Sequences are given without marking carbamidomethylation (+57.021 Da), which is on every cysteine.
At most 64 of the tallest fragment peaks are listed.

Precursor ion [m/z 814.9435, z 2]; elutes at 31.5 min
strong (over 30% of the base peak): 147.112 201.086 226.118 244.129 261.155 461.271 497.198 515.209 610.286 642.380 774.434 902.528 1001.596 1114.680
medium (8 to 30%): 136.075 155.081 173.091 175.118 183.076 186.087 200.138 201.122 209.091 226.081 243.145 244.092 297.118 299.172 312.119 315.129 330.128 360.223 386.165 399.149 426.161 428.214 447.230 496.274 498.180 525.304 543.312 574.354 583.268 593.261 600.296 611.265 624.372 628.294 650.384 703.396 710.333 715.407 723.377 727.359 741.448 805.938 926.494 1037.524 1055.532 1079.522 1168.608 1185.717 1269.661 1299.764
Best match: EAENALVKAEITVNK
Assignment confidence: near certain
Next best: none
PTMs: none; Elemental formula: C70H121N19O25; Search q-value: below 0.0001; Source protein: Serine hydroxymethyltransferase (glyA, A5FEF4); Protein's organism: Flavobacterium johnsoniae; Order not fixed by the main ion series: E1-A2
Fragment matches: 147.11 y(1), 261.16 y(2), 360.22 y(3), 461.27 y(4), 574.35 y(5), 703.40 y(6), 774.43 y(7), 902.53 y(8), 1001.60 y(9), 1114.68 y(10), 1185.72 y(11), 1299.76 y(12), 650.38 y(12)++, 201.09 b(2), 330.13 b(3), 515.21 b(5), 628.29 b(6), 727.36 b(7), 926.49 b(9), 1055.53 b(10), 1168.61 b(11), 1269.66 b(12), 243.15 y(2)-H2O, 244.13 y(2)-NH3, 183.08 b(2)-H2O, 312.12 b(3)-H2O, 426.16 b(4)-H2O, 497.20 b(5)-H2O, 498.18 b(5)-NH3, 610.29 b(6)-H2O, 611.27 b(6)-NH3, 710.33 b(7)-NH3, 1037.52 b(10)-H2O, 173.09 a(2), 600.30 a(6), 805.94 p-H2O++, 186.09 internal NA, 200.14 internal KA, 201.12 internal TV, 226.08 internal EN-H2O, 244.09 internal EN, 297.12 internal AEN-H2O, 299.17 internal NAL, 315.13 internal AEN, 386.17 internal AENA, 428.21 internal ENAL

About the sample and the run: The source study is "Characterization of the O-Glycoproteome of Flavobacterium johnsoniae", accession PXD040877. The origin of the sample is Flavobacterium johnsoniae UW101. Conditions of this sample: strain: UW101; extract: SDS-PAGE gel bands, trypsin digest. Digested with trypsin. The instrument was Orbitrap Fusion Lumos.